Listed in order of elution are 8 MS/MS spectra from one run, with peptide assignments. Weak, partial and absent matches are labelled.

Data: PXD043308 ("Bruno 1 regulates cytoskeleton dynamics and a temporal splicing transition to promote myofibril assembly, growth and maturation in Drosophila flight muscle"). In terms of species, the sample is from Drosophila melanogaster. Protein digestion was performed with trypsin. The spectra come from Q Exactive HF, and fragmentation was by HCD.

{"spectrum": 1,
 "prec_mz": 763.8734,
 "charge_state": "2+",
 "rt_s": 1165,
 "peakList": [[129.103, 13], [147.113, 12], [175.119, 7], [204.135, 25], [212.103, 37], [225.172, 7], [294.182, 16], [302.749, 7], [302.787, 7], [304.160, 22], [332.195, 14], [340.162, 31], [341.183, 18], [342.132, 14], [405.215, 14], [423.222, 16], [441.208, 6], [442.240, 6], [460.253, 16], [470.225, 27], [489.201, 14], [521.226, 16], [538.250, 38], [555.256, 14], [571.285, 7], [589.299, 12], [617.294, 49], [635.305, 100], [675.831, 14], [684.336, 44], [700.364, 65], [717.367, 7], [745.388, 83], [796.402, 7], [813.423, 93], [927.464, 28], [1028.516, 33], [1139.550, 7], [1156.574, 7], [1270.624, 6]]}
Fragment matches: y(7) 813.423, y(12)^2 684.336, y(9) 1028.516, int PNQ 340.162, y(8) 927.464, y(2) 204.135, y(4) 460.253, y(3) 332.195, int PNQTN 555.256, y(12)-NH3^2 675.831, y(1)-H2O 129.103, y(1) 147.113, y(5)-NH3 571.285, y(10)-NH3 1139.550, y(10) 1156.574, y(7)-NH3 796.402, y(11) 1270.624, int PNQT 441.208, y(4)-H2O 442.240
ID: ASPNQTNPQQQQGK selected as M+1
Confidence: 99%
Modified residues: none
Theoretical neutral mass: 1524.7281 Da
Share of listed intensity explained: 40%
Neutral mass: 1525.732 Da (M+1 peak)

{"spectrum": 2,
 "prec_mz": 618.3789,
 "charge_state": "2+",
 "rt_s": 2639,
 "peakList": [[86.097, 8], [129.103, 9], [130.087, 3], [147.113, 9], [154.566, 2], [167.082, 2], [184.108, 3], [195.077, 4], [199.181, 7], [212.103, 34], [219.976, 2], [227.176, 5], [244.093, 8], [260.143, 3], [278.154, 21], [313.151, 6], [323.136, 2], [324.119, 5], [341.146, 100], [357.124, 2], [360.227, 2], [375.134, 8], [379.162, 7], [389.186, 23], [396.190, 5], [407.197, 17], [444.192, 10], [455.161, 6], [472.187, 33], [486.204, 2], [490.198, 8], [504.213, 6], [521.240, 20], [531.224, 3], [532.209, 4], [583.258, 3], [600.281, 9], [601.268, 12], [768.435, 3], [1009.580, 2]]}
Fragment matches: y(1) 147.113, y(1)-H2O 129.103, imm L/I 86.097, a(2) 199.181, b(2) 227.176, y(1)-NH3 130.087, y(6) 768.435, y(8) 1009.580
ID: LLLQVQH(cam)ISK
Confidence: 35%
Neutral mass: 1234.743 Da

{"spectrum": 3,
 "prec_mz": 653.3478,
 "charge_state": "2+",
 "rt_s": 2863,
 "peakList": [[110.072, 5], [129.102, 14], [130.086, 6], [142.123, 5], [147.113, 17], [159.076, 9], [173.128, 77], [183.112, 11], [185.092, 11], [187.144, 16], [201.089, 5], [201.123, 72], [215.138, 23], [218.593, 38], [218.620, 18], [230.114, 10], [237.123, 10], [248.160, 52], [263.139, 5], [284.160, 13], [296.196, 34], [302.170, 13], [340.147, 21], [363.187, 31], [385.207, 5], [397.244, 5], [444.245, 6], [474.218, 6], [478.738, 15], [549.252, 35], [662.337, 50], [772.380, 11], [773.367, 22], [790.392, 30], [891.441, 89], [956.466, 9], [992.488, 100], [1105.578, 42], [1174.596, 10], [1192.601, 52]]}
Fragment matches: y(8) 992.488, y(7) 891.441, a(2) 173.128, b(2) 201.123, y(10) 1192.601, y(2) 248.160, y(5) 662.337, y(9) 1105.578, y(4) 549.252, b(3)-H2O 296.196, y(3) 363.187, y(6) 790.392, int LT 215.138, y(6)-NH3 773.367, y(1) 147.113, int LT-CO 187.144, y(1)-H2O 129.102, int SLT 302.170, int SLT-H2O 284.160, b(2)-H2O 183.112, y(6)-H2O 772.380, int TQ 230.114, y(10)-H2O 1174.596, y(1)-NH3 130.086, int LTTQ 444.245, b(4)-H2O 397.244
ID: ISLTTQLE(cam)DTK
Confidence: 75%
Neutral mass: 1304.681 Da

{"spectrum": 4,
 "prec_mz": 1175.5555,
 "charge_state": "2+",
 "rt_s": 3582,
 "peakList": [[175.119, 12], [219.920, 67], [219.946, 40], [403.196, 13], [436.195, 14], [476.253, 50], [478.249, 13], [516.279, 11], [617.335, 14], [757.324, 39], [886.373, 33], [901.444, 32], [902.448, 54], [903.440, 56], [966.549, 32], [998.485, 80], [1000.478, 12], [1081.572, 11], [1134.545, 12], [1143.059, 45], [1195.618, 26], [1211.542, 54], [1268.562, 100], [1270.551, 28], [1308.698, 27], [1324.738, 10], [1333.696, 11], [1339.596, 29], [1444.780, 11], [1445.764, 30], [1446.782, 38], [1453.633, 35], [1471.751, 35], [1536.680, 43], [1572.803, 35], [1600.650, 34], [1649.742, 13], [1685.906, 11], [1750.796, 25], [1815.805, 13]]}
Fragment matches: y(11) 1268.562, y(10) 1211.542, y(14)-CH4SO 1536.680, y(6) 757.324, y(13) 1453.633, y(14) 1600.650, y(7) 886.373, y(12) 1339.596, y(16)-CH4SO 1750.796, b(6)-H2O 617.335, y(3) 436.195, b(4)-H2O 403.196, y(1) 175.119, b(5)-H2O 516.279
ID: GVYTLTIM(ox)NAGPEVEGTYTC(cam)R selected as M+2
Confidence: 90%
Modified residues: oxidation on M8 and carbamidomethylation on C20
Theoretical neutral mass: 2347.0824 Da
Share of listed intensity explained: 37%
Neutral mass: 2349.096 Da (M+2 peak)

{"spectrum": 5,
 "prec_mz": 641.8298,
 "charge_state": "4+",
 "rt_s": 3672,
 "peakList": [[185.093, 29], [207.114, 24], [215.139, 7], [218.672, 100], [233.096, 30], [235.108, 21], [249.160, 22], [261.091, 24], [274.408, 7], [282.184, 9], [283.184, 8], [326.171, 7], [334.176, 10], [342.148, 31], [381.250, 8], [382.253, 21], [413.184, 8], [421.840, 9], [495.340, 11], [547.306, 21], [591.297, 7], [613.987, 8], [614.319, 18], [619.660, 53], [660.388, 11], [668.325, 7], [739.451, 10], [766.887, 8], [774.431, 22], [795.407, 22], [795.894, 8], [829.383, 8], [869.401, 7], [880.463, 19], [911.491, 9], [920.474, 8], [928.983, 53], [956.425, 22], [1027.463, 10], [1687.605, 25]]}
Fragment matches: y(16)^3 619.660, y(16)^2 928.983, b(3)-H2O 342.148, a(2) 233.096, int AY-CO 207.114, b(2) 261.091, y(13)^2 795.407, y(6) 774.431, y(4) 547.306, int AY 235.108, y(15)^2 880.463, y(5) 660.388, int VAY 334.176, y(7) 911.491, int IPGI 381.250, b(4)-H2O 413.184, y(16)-NH3^2 920.474, y(12)^2 766.887
ID: EMVAYIPGIGHNLQEHNIVLC(cam)R selected as M+1
Confidence: 90%
Modified residues: carbamidomethylation on C21
Theoretical neutral mass: 2562.2835 Da
Share of listed intensity explained: 51%
Neutral mass: 2563.290 Da (M+1 peak)

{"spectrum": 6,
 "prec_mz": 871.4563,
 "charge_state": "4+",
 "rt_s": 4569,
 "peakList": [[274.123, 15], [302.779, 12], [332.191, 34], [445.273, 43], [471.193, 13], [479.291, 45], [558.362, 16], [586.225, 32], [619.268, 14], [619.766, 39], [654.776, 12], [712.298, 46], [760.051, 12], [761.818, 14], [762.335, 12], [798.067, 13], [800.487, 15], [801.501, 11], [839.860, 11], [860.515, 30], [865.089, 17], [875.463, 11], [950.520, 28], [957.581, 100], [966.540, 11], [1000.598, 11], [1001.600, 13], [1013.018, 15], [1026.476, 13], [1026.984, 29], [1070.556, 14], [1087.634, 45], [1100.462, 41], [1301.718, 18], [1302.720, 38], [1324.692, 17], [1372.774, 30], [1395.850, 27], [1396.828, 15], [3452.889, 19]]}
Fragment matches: y(9) 957.581, y(9)^2 479.291, y(8) 860.515, y(13) 1395.850, y(24)-H2O^2 1324.692, y(18)^2 966.540
ID: GSENEIVSTC(cam)NLFVYSTGKPEVIPPTFVVGIK selected as M+1
Confidence: 55%
Neutral mass: 3481.796 Da (M+1 peak)

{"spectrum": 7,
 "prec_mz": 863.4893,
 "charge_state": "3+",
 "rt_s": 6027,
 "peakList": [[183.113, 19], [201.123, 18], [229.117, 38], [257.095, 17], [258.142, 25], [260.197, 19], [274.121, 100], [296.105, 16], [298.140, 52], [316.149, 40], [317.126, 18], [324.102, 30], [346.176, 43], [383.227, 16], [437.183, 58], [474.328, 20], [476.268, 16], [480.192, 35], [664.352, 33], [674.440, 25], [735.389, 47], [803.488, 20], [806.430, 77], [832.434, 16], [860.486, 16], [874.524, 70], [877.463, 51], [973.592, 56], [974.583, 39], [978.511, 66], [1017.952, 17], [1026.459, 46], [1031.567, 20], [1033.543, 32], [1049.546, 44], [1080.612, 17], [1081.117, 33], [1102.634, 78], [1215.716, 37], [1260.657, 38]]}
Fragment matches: no ion series assigned
ID: unassigned
Neutral mass: 2587.446 Da

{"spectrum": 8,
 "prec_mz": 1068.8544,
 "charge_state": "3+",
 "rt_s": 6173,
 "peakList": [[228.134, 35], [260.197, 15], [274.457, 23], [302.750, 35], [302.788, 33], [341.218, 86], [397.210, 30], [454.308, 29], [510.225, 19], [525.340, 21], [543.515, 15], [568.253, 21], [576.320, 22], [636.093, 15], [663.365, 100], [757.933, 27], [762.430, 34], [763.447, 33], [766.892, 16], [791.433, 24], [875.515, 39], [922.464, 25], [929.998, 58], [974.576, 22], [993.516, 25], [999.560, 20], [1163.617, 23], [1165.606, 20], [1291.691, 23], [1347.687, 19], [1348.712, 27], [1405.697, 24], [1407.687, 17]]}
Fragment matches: y(8) 922.464, y(9) 993.516, y(7) 791.433, y(14) 1405.697, y(11) 1163.617, y(13) 1291.691, y(2) 260.197
ID: YNLNYVAMDGNIGC(cam)LVNGAGLAMATMDIIK selected as M+2
Confidence: 45%
Neutral mass: 3203.541 Da (M+2 peak)